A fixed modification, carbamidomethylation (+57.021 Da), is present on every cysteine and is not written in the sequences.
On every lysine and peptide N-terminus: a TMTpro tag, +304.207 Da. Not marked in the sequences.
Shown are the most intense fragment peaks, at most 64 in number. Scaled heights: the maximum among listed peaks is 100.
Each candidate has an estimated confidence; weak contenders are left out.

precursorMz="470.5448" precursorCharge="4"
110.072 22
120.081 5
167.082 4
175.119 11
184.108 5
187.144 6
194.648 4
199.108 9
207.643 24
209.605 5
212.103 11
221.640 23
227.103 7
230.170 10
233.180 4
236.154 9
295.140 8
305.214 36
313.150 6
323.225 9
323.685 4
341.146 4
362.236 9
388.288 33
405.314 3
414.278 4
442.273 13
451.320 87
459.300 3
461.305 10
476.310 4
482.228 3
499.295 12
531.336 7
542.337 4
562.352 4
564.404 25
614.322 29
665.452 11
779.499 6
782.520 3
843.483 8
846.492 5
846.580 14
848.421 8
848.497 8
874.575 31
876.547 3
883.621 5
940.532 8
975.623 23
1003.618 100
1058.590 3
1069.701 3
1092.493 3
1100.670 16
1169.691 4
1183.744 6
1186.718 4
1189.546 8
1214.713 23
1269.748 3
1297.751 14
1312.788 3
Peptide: HKEPNTLK (99%)
Mods: only the fixed ones
Formula: C66[13C]21H146N16[15N]6O22
Theoretical neutral mass: 1878.1509 Da
Mass error: -0.4 ppm
Intensity explained: 64%
Source protein: Vacuolar protein sorting-associated protein 16 homolog (VPS16, A0A9F5IXL9)
Protein's organism: Python bivittatus
Measured neutral mass: 1878.150 Da
Order not shown by the fragments: none
Assigned peaks:
imm(H): 110.07
int(PN-28): 184.11
int(EP-28): 199.11
int(PN): 212.10
b1^2+: 221.64
int(EP): 227.10
int(PNT-18): 295.14
whole tag: 305.21
int(PNT): 313.15
int(EPN): 341.15
a1: 414.28
b1: 442.27
y1: 451.32
int(KE): 562.35
y2: 564.40
y3: 665.45
y4: 779.50
a2: 846.58
b2: 874.58
y5: 876.55
a3: 975.62
b3: 1003.62
b4: 1100.67
a5: 1186.72
b5: 1214.71
b6-18: 1297.75

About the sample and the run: Sample origin: Python bivittatus. Sample conditions: material: heart ventricle tissue; mixed: pooled feeding timepoints (TMT multiplex). The proteins were cleaved with trypsin. For these measurements the instrument was Q Exactive HF-X. The software merged each recognised isotope cluster into one peak at charge 1.